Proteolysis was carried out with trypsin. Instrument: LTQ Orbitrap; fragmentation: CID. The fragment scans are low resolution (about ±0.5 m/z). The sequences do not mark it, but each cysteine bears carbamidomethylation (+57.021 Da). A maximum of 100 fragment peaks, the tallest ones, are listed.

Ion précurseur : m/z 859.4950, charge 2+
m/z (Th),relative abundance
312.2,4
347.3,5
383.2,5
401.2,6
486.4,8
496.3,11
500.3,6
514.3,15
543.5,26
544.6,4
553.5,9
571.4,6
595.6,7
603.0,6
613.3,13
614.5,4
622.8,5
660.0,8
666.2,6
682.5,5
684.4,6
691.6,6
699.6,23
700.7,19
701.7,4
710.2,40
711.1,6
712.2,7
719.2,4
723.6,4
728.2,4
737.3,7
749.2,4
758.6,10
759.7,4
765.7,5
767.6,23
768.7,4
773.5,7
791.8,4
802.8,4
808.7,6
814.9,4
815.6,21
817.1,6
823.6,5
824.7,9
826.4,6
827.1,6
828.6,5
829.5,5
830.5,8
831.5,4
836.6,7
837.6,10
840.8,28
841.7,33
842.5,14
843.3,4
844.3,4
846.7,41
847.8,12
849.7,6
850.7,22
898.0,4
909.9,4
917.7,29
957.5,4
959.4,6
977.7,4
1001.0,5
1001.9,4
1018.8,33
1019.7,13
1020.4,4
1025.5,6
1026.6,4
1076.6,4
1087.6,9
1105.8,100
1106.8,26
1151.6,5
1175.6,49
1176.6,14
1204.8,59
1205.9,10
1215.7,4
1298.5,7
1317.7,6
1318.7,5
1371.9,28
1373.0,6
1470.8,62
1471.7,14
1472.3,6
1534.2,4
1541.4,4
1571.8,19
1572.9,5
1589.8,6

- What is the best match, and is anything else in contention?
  {"ALDTLVSTAFRPVVTK": "99%"}

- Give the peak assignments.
  y(3)	347.3
y(5)	543.5
y(6)	699.6
y(7)	846.7
y(8)	917.7
y(9)	1018.8
y(10)	1105.8
y(10)++	553.5
y(11)	1204.8
y(11)++	603.0
y(13)++	710.2
y(14)++	767.6
b(4)	401.2
b(5)	514.3
b(10)	1019.7
b(11)	1175.6
b(13)	1371.9
b(14)	1470.8
y(7)-H2O	828.6
y(10)-H2O	1087.6
y(14)-H2O++	758.6
b(5)-H2O	496.3
b(6)-H2O	595.6
a(5)	486.4
parent-H2O++	850.7
y(5) iso1	544.6
y(7) iso1	847.8
y(10) iso1	1106.8
b(11) iso1	1176.6
y(11) iso1	1205.9
b(13) iso1	1373.0
b(14) iso1	1471.7

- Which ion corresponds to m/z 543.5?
  The ion observed at m/z 543.5 is y(5). It represents the last 5 residues (PVVTK), charge 1+.

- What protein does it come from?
  Uncharacterized protein (Tb07.22O10.180, Q57XQ0), residues 184 to 199.

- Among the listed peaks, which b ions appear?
  b4, b5, b10, b11, b13 and b14.

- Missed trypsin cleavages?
  No, none.